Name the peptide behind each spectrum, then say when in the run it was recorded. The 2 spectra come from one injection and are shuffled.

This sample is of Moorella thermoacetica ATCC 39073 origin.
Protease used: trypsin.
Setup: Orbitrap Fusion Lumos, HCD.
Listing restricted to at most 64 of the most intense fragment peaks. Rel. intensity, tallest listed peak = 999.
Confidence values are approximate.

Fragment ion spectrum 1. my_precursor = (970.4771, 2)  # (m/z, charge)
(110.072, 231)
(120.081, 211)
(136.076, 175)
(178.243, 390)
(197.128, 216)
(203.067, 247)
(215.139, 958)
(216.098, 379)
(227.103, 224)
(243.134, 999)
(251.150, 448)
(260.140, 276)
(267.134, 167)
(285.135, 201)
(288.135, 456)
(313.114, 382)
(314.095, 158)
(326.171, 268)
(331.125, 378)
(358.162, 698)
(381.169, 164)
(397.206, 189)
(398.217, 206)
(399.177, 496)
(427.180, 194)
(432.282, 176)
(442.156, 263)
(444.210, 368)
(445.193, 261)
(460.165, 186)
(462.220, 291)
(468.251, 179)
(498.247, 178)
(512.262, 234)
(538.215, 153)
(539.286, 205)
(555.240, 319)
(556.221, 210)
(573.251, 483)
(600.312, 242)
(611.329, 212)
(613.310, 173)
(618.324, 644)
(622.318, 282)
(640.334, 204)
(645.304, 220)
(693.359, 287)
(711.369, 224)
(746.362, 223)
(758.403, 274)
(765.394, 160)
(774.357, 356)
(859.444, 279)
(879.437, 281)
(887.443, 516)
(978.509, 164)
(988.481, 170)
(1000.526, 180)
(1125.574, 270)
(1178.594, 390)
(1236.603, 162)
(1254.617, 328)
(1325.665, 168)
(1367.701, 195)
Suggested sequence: LEDSQIEFVNFHLTTF (99%)
Peaks accounted for:
* 267.134 = y2
* 618.324 = y5
* 765.394 = y6
* 879.437 = y7
* 978.509 = y8
* 1125.574 = y9
* 1254.617 = y10
* 1367.701 = y11
* 243.134 = b2
* 358.162 = b3
* 445.193 = b4
* 573.251 = b5
* 600.312 = y5-H2O
* 1236.603 = y10-H2O
* 427.180 = b4-H2O
* 555.240 = b5-H2O
* 556.221 = b5-NH3
* 215.139 = a2
* 313.114 = int DSQ-H2O
* 331.125 = int DSQ
* 398.217 = int FHL
* 399.177 = int NFH
* 444.210 = int DSQI
* 460.165 = int EDSQ
* 498.247 = int VNFH
* 512.262 = int NFHL
* 110.072 = Imm-H
* 120.081 = Imm-F
RT (min): 105.8

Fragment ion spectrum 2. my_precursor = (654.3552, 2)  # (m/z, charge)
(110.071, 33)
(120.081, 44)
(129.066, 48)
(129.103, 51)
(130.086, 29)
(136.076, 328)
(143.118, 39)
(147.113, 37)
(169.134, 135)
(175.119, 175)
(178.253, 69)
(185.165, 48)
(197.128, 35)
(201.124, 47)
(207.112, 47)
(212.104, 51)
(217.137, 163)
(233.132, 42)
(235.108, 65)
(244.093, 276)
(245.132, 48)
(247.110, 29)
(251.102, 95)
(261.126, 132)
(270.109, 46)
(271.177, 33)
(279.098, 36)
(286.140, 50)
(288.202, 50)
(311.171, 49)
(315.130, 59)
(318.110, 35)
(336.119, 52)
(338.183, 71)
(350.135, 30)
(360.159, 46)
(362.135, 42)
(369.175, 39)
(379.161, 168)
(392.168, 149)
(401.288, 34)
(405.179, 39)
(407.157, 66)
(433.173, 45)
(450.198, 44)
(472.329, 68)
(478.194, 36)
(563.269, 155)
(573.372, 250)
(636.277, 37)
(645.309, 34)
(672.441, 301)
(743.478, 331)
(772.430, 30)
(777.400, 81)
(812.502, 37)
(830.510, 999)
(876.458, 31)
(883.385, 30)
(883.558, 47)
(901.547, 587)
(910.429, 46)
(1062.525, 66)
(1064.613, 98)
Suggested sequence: AGDYASAVTAIIR (99%)
Peaks accounted for:
* 175.119 = y1
* 288.202 = y2
* 401.288 = y3
* 472.329 = y4
* 573.372 = y5
* 672.441 = y6
* 743.478 = y7
* 830.510 = y8
* 901.547 = y9
* 1064.613 = y10
* 129.066 = b2
* 244.093 = b3
* 407.157 = b4
* 478.194 = b5
* 271.177 = y2-NH3
* 812.502 = y8-H2O
* 379.161 = a4
* 450.198 = a5
* 201.124 = int VT
* 207.112 = int YA-CO
* 235.108 = int YA
* 251.102 = int DY-CO
* 279.098 = int DY
* 336.119 = int GDY
* 350.135 = int DYA
* 136.076 = Imm-Y
RT (min): 77.6